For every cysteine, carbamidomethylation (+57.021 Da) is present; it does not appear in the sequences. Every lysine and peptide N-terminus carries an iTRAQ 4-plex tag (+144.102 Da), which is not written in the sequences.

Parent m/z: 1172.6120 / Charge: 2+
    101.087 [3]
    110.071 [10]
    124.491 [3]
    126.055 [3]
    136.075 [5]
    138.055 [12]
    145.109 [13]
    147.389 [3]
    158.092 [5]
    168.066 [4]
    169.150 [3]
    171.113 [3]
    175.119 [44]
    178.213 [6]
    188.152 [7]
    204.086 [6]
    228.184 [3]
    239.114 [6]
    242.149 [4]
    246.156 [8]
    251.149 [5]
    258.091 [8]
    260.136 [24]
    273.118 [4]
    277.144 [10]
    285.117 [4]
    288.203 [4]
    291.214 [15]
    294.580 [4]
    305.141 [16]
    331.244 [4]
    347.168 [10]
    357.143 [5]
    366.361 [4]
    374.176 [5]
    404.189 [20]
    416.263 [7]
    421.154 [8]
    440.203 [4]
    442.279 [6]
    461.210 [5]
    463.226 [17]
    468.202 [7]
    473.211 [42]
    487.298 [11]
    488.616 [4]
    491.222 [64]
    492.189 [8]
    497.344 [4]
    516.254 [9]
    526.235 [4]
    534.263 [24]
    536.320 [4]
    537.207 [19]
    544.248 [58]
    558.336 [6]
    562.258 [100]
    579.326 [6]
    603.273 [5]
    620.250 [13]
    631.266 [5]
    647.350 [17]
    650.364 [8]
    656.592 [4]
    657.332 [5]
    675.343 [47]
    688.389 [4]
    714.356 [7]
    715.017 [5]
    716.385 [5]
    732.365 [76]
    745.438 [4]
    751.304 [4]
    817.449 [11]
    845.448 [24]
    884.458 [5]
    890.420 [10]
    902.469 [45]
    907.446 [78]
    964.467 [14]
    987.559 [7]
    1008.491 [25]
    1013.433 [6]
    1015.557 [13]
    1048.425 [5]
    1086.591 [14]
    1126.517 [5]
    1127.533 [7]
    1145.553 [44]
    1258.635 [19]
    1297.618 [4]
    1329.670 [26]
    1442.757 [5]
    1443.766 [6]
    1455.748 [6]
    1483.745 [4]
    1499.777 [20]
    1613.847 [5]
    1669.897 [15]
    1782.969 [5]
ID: DSGSALGLGIALHTPCYAQIR, firm
Modifications: only the fixed ones; Molecular formula: C99[13C]3H166N29[15N]O31S; Precursor error: -1.4 ppm; Share of listed intensity explained: 78%; Organism: Mus musculus
Peak assignments: 110.071 imm H | 136.075 imm Y | 145.109 intact tag | 158.092 y1-17 | 171.113 int. LG | 175.119 y1 | 239.114 int. HT | 242.149 int. QI | 251.149 int. LH | 258.091 int. PC | 260.136 b1 | 288.203 y2 | 347.168 b2 | 404.189 b3 | 416.263 y3 | 421.154 int. PCY | 463.226 a4 | 473.211 b4-18 | 487.298 y4 | 491.222 b4 | 492.189 int. PCYA | 534.263 a5 | 544.248 b5-18 | 562.258 b5 | 620.250 int. PCYAQ | 647.350 a6 | 650.364 y5 | 657.332 b6-18 | 675.343 b6 | 714.356 b7-18 | 732.365 b7 | 817.449 a8 | 845.448 b8 | 884.458 b9-18 | 890.420 y7-17 | 902.469 b9 | 907.446 y7 | 987.559 a10 | 1008.491 y8 | 1015.557 b10 | 1086.591 b11 | 1127.533 y9-18 | 1145.553 y9 | 1258.635 y10 | 1329.670 y11 | 1442.757 y12 | 1443.766 y12+i | 1499.777 y13 | 1669.897 y15 | 1782.969 y16

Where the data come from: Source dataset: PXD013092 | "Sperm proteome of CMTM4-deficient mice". Sample origin: Mus musculus. Sample conditions: material: sperm; itraq mix: Cmtm4 knockout and wild type. The peptides come from proteins digested with trypsin. The mass spectrometer used for acquisition was Q Exactive.